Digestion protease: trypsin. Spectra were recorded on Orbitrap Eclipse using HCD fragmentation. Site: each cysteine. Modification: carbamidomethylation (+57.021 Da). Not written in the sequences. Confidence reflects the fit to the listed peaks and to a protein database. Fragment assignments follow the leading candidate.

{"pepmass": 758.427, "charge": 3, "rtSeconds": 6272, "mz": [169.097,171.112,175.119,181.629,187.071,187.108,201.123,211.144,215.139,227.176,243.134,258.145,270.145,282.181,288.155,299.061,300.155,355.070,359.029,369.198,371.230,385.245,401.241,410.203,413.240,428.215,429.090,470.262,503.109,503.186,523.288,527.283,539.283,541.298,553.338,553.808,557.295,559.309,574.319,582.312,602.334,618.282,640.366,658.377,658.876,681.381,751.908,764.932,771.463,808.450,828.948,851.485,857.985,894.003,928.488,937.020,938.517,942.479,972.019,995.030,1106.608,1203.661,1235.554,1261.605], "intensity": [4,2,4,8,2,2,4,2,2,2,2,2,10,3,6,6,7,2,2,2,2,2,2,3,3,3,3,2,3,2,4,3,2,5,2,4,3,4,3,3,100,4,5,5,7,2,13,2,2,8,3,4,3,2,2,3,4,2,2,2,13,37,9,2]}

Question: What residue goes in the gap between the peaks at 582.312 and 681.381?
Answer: Subtraction gives 99.069, which matches the residue mass of valine (V) (99.068).

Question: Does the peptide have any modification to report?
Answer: Nope.

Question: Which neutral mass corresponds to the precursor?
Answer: Neutral mass = 3 × (m/z − 1.00728) = 2272.259 Da.

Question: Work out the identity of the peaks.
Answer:
175.119: y1
369.198: y3
582.312: y5
681.381: y6
851.485: y8
938.517: y9
1106.608: y11
553.808: y11++
1203.661: y12
602.334: y12++
658.876: y13++
751.908: y15++
808.450: y16++
857.985: y17++
937.020: y19++
288.155: b3
401.241: b4
559.309: b6
658.377: b7
771.463: b8
270.145: b3-H2O
470.262: b5-H2O
541.298: b6-H2O
640.366: b7-H2O
169.097: internal-PA
171.112: internal-AV
187.071: internal-GE
201.123: internal-SL
211.144: internal-LP
215.139: internal-EL-CO
227.176: internal-LL
243.134: internal-EL
258.145: internal-SAV
300.155: internal-LGE
371.230: internal-LSAV
385.245: internal-LLSA
410.203: internal-PPASG
413.240: internal-LGEL
523.288: internal-PPASGL

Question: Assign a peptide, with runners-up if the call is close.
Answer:
- SSLLSAVLGELPPASGLVNVHGR (prob. 0.99)

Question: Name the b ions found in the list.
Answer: b3, b4, b6, b7 and b8.

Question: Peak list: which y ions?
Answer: y1, y3, y5, y6, y8, y9, y11, y12, y13, y15, y16, y17 and y19.

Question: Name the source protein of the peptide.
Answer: Multidrug resistance-associated protein 4 (Abcc4, A0A9J7J5H4), residues 452 to 474; number of other genes with the same peptide: 3.